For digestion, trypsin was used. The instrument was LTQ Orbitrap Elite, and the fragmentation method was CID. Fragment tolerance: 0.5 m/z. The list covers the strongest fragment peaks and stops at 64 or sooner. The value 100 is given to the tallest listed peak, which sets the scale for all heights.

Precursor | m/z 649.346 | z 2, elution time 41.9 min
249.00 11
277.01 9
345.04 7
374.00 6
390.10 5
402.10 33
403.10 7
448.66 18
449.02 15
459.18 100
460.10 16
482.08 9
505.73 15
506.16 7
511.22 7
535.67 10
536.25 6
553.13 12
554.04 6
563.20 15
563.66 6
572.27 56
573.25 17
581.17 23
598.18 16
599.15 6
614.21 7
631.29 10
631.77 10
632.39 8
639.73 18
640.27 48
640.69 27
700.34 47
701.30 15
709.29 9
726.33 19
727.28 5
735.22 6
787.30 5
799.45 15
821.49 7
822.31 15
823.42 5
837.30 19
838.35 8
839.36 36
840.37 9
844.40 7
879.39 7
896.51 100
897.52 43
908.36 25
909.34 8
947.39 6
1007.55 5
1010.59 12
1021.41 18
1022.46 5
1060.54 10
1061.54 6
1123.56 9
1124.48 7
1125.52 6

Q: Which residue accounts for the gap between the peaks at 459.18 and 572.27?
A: The gap amounts to 113.09; the matching residue is leucine or isoleucine (L/I) at residue mass 113.08.

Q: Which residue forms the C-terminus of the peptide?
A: It is arginine (R).

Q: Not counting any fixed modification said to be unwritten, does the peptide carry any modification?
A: The answer is no.

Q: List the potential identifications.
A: ATDNPVQLGGGIR
Match confidence: 99%
Other possibilities: none in contention

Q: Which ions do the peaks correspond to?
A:
345.04,y3 +GIR
459.18,y5 +GG
572.27,y6 +L
700.34,y7 +Q
799.45,y8 +V
896.51,y9 +P
448.66,y9++
1010.59,y10 +N
505.73,y10++
563.20,y11++ +D
598.18,b6
726.33,b7 +Q
839.36,b8 +L
1123.56,b12
482.08,b5-NH3
581.17,b6-NH3
709.29,b7-NH3
821.49,b8-H2O
822.31,b8-NH3
402.10,b4 or y4
640.27,parent-H2O++
460.10,y5 iso1
573.25,y6 iso1
599.15,b6 iso1
701.30,y7 iso1
727.28,b7 iso1
823.42,b8-NH3 iso1
840.37,b8 iso1
897.52,y9 iso1
1124.48,b12 iso1

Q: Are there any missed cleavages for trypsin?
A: No site was missed.

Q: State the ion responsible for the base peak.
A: At m/z 459.18 the ion is y5, which denotes the last 5 residues (GGGIR), charge 1+.

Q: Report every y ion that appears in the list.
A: y3, y5, y6, y7, y8, y9, y10 and y11.

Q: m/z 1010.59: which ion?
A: The peak at m/z 1010.59 belongs to y10, i.e. the last 10 residues (NPVQLGGGIR), charge 1+.